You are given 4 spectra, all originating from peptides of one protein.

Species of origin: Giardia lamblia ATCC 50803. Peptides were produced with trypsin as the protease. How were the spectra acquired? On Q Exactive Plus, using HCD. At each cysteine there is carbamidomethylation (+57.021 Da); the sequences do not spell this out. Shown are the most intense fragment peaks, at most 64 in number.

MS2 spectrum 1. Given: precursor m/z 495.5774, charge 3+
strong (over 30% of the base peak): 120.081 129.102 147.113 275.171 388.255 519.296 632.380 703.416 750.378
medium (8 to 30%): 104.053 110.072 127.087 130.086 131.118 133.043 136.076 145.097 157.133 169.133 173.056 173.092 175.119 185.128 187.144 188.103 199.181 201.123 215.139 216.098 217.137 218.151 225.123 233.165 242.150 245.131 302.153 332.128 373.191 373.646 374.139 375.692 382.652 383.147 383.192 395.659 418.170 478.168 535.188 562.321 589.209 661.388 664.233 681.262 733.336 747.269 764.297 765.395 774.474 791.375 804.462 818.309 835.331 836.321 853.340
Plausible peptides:
1. QNHDGETALMIGAK (confidence 0.99)
Ion assignments: 519.30 = y5; 632.38 = y6; 388.26 = y4; 275.17 = y3; 129.10 = y1-H2O; 147.11 = y1; 703.42 = y7; 217.14 = int(LM-CO); 664.23 = b6-NH3; 242.15 = int(IGA); 104.05 = imm M; 535.19 = b5-NH3; 853.34 = b8; 245.13 = int(LM); 157.13 = int(AL-CO); 110.07 = imm H; 130.09 = y1-NH3; 382.65 = b7-H2O++; 836.32 = b8-NH3; 478.17 = b4-NH3; 681.26 = b6; 218.15 = y2; 764.30 = b7-H2O; 145.10 = int(TA-CO); 201.12 = y2-NH3; 383.15 = b7-NH3++; 835.33 = b8-H2O; 804.46 = y8; 418.17 = b8-H2O++; 332.13 = b6-H2O++; 302.15 = int(MIG); 185.13 = int(AL); 173.09 = int(TA); 173.06 = int(DG); 373.19 = int(MIGA)

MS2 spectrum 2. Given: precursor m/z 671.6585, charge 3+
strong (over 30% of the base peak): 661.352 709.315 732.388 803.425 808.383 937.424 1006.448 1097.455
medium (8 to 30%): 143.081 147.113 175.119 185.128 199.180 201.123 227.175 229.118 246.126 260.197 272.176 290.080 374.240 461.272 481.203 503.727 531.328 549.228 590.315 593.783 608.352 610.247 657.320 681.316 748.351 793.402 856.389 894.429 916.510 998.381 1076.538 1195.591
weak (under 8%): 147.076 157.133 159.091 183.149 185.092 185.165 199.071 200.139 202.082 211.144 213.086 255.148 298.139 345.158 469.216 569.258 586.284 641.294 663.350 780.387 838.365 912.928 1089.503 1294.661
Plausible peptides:
1. LDHDEVVECLAAAESNIK (confidence 0.99)
Ion assignments: 732.39 = y7; 803.43 = y8; 661.35 = y6; 709.32 = b6; 808.38 = b7; 1097.46 = b9; 937.42 = b8; 590.32 = y5; 461.27 = y4; 916.51 = y9; 610.25 = b5; 147.11 = y1; 290.08 = int(EC); 201.12 = a2; 549.23 = b9++; 374.24 = y3; 229.12 = b2; 681.32 = a6; 143.08 = int(AA); 260.20 = y2; 1076.54 = y10; 481.20 = b4; 185.13 = int(LA); 469.22 = b8++; 157.13 = int(LA-CO); 345.16 = int(CLA); 641.29 = b11++; 202.08 = int(SN); 780.39 = a7

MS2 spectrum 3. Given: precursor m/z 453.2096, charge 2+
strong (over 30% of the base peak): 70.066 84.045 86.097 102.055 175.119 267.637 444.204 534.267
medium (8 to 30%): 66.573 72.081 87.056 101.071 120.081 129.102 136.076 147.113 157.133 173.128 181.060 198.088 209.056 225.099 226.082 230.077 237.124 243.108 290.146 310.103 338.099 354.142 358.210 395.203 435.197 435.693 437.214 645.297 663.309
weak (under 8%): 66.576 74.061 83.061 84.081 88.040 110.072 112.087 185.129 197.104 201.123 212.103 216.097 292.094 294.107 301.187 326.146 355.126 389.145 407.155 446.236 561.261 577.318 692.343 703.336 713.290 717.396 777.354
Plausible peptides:
1. QNEPFDR (confidence 0.99)
Ion assignments: 534.27 = y4; 444.20 = prec-H2O++; 70.07 = imm P; 175.12 = y1; 102.06 = imm E; 84.05 = imm E-H2O; 267.64 = y4++; 437.21 = y3; 226.08 = b2-NH3; 101.07 = a1; 290.15 = y2; 225.10 = b2-H2O; 663.31 = y5; 120.08 = imm F; 354.14 = b3-H2O; 87.06 = imm N; 645.30 = y5-H2O; 243.11 = b2; 355.13 = b3-NH3; 88.04 = imm D; 777.35 = y6; 713.29 = b6-H2O; 112.09 = imm R-NH3

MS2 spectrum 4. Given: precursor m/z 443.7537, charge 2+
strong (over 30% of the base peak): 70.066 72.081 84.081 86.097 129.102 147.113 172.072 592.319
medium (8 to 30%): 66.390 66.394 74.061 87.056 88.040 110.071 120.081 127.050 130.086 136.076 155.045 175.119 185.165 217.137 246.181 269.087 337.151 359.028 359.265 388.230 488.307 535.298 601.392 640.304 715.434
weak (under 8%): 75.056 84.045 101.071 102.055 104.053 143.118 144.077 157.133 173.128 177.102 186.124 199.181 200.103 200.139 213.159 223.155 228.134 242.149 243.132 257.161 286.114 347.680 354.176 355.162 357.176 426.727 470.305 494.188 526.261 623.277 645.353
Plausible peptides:
1. GNNLELVK (confidence 0.99)
Ion assignments: 72.08 = imm V; 86.10 = imm L/I; 147.11 = y1; 129.10 = y1-H2O; 84.08 = imm K-NH3; 172.07 = b2; 130.09 = y1-NH3; 87.06 = imm N; 155.05 = b2-NH3; 488.31 = y4; 246.18 = y2; 359.27 = y3; 715.43 = y6; 185.17 = int(LV-CO); 601.39 = y5; 269.09 = b3-NH3; 228.13 = int(NL); 200.14 = int(NL-CO); 243.13 = int(LE); 102.06 = imm E; 144.08 = a2; 357.18 = int(NLE); 84.05 = imm E-H2O; 286.11 = b3; 213.16 = int(LV)

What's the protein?
Ankyrin repeat protein 1 (GL50803_0017568, A0A644F7J0, Giardia intestinalis).

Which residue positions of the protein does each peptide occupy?
GNNLELVK (48-55), QNHDGETALMIGAK (65-78), LDHDEVVECLAAAESNIK (79-96), QNEPFDR (317-323).

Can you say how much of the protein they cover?
They account for 47 of the protein's 504 residues (9%).